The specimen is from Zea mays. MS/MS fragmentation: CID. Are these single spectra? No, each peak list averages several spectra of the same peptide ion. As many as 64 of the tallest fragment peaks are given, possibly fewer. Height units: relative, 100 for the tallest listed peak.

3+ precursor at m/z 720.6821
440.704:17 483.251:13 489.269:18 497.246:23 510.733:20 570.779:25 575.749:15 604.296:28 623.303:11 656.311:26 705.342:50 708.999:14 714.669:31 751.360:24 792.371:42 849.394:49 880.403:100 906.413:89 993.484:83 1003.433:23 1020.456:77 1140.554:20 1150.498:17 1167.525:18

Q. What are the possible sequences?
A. GLLHSDQELFNGGSTDNTVR, probability 99%

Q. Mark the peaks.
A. 489.27 y4, 604.30 y5 +D, 705.34 y6 +T, 792.37 y7 +S, 849.39 y8 +G, 906.41 y9 +G, 1020.46 y10 +N, 510.73 y10 2+, 1167.53 y11 +F, 623.30 b6, 751.36 b7 +Q, 880.40 b8 +E, 440.70 b8 2+, 993.48 b9 +L, 497.25 b9 2+, 1140.55 b10 +F, 570.78 b10 2+, 656.31 b12 2+ +NG, 1003.43 y10-NH3, 1150.50 y11-NH3, 575.75 y11-NH3 2+, 714.67 parent-H2O 3+